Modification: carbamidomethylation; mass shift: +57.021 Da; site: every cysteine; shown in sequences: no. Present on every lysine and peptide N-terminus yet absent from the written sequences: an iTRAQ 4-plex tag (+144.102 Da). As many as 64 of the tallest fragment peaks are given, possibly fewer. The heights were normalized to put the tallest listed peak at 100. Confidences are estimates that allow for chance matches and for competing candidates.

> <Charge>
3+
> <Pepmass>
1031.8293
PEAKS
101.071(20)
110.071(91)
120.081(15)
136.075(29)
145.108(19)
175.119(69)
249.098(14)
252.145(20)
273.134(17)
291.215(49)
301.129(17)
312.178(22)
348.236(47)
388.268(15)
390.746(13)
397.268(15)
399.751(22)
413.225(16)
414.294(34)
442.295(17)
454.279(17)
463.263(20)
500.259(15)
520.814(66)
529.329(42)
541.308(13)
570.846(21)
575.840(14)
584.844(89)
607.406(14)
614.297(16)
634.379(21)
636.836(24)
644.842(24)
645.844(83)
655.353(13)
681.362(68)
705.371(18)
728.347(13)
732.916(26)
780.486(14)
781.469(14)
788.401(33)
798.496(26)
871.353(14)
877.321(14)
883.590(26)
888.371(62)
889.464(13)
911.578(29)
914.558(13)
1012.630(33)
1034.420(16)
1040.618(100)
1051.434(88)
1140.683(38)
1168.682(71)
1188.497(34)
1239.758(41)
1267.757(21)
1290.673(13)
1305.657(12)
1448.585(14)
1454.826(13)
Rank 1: IRPISSIEQVQSYMEHYCNNSTHR
Probability correct: 99%
Precursor error: -0.6 ppm
Protein: Sperm acrosome-associated protein 9 (Spaca9, Q7TPM5)
Precursor neutral mass: 3092.466 Da
Stretches of unproven order: I1-R2, P3-S6, Q11-Y13, M14-E15
Matched peaks: immonium Q 101.07 | immonium H 110.07 | immonium Y 136.08 | whole tag 145.11 | y1 175.12 | internal HY-CO 273.13 | internal HY 301.13 | y2 312.18 | b6-H2O++ 390.75 | b2-NH3 397.27 | b6++ 399.75 | y3 413.23 | b2 414.29 | internal RPIS 454.28 | y4 500.26 | b8++ 520.81 | b9-H2O++ 575.84 | b9++ 584.84 | b4-NH3 607.41 | y5 614.30 | b10++ 634.38 | y6 728.35 | b12-H2O++ 732.92 | b6-H2O 780.49 | b6-NH3 781.47 | b6 798.50 | y7-NH3 871.35 | a7 883.59 | y7 888.37 | b7 911.58 | a8 1012.63 | y8-NH3 1034.42 | b8 1040.62 | y8 1051.43 | a9 1140.68 | b9 1168.68 | y9 1188.50 | a10 1239.76 | b10 1267.76 | y11 1448.59

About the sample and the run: The sample under study is from Mus musculus. Recorded for this sample: material: sperm; itraq mix: Cmtm4 knockout and wild type. The peptides result from digestion with trypsin. MS instrument: Q Exactive.